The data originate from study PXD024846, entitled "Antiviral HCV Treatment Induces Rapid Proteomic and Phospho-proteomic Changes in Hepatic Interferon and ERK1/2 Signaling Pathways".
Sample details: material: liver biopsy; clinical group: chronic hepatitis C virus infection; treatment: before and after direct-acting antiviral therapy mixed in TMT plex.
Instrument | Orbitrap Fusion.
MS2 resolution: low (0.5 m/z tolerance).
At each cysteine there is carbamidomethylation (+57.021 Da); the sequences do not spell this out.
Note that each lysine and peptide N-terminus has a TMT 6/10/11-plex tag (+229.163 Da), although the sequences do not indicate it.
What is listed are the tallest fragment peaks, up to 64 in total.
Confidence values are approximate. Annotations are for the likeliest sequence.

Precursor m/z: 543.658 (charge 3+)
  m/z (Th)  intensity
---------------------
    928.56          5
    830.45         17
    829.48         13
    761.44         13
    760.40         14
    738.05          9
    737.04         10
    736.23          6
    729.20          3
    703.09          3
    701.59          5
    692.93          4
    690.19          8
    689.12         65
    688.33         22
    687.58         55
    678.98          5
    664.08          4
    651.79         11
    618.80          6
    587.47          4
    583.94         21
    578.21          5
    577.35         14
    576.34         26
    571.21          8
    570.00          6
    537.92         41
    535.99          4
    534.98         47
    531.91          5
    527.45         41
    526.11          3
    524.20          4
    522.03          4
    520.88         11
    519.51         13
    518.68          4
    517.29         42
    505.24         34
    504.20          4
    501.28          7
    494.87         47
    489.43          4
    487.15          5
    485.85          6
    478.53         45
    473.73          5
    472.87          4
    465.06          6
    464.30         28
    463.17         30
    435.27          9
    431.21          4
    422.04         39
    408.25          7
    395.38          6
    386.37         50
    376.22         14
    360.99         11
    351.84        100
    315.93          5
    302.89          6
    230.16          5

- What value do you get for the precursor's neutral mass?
  Computed: 1627.952 Da. Method: (m/z − 1.00728) × 3.

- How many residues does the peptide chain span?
  The peptide is 8 residues long.

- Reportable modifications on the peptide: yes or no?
  Yes, it has phosphorylation on S3.

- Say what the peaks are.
  351.84  b2++
376.22  y1+
386.37  b3-H3PO4++
435.27  b3++
463.17  y2+
472.87  y7-H3PO4++
478.53  b5-H3PO4++
527.45  b5++
534.98  b6-H3PO4++
537.92  p-H2O+++
576.34  y3+
583.94  b6++
587.47  b1+
760.40  y5+
829.48  y6-H3PO4+

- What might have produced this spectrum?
  1. KDS[Phospho]ALLSK | 0.99